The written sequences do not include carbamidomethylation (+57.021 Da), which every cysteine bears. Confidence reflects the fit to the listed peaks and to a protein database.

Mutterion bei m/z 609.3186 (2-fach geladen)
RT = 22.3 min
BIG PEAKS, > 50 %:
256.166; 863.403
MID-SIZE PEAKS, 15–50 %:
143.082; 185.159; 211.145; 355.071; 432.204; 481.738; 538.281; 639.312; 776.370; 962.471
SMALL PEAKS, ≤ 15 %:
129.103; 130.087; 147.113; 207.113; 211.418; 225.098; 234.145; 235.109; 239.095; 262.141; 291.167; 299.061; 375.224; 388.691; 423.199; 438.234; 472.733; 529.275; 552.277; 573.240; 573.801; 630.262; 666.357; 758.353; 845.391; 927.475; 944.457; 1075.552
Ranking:
* AALVSHSNFGSK, 99%
PTMs: none
Error: +2.1 ppm
Explained intensity: 81%
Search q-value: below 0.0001
Taxon: Brucella abortus
Stretches of unproven order: none
Fragment matches: 147.113 y1, 234.145 y2, 291.167 y3, 438.234 y4, 552.277 y5, 639.312 y6, 776.370 y7, 388.691 y7++, 863.403 y8, 432.204 y8++, 962.471 y9, 481.738 y9++, 1075.552 y10, 538.281 y10++, 573.801 y11++, 143.082 b2, 256.166 b3, 666.357 b7, 927.475 b9, 129.103 y1-H2O, 130.087 y1-NH3, 758.353 y7-H2O, 845.391 y8-H2O, 423.199 y8-H2O++, 944.457 y9-H2O, 472.733 y9-H2O++, 529.275 y10-H2O++, 225.098 internal-SH

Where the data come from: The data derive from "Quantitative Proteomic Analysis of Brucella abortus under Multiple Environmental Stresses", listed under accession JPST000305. Sample from Brucella abortus. Recorded for this sample: strain: 104-M; material: cells. The digesting enzyme was trypsin. Source instrument: Q Exactive.